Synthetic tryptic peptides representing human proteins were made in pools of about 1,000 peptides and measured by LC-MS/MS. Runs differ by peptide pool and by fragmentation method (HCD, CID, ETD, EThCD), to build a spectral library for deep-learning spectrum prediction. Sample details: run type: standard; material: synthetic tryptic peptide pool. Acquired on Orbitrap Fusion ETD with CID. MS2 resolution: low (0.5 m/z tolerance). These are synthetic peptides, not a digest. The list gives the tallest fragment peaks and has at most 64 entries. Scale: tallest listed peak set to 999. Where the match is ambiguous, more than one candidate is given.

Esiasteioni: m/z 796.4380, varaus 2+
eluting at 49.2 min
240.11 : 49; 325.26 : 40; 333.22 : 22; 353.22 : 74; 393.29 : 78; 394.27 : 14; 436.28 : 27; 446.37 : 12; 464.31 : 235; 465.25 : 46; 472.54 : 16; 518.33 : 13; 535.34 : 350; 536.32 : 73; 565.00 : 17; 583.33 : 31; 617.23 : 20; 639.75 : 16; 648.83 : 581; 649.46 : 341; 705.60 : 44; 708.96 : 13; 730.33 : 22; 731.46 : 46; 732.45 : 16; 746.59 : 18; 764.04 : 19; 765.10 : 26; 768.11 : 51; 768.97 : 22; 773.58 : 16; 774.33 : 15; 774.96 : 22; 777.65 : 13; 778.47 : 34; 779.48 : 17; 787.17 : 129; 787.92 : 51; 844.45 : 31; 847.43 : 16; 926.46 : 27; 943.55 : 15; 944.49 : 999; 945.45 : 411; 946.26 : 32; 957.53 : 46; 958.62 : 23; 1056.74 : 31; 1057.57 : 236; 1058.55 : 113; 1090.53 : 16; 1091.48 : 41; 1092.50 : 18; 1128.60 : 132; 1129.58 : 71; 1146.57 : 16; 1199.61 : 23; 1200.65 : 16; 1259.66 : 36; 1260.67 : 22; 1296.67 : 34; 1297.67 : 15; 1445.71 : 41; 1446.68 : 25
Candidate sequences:
1. (pyro)-QAIPAALPTYHLWK	very high, 99%
Modified residues: cyclisation to pyroglutamate on the N-terminus
Chemical formula: C78H114N18O18
Theoretical neutral mass: 1590.8558 Da
Share of listed intensity explained: 74%
Bond coverage: 11 of 13
Precursor neutral mass: 1590.861 Da
Residues the ladder does not order: Q1-A2, T9-Y10
Annotation: y2 (333.22), y4 (583.33), y6 (847.43), y7 (944.49), y8 (1057.57), y9 (1128.60), y10 (1199.61), y11 (1296.67), y11++ (648.83), y12++ (705.60), b4 (393.29), b5 (464.31), b6 (535.34), b11 (1146.57), b12 (1259.66), b13 (1445.71), y7-H2O (926.46), a5 (436.28), precursor-H2O++ (787.17), b4 M+1 (394.27), b5 M+1 (465.25), b6 M+1 (536.32), y7 M+1 (945.45), y8 M+1 (1058.55), y10 M+1 (1200.65), b12 M+1 (1260.67), y11 M+1 (1297.67), b13 M+1 (1446.68)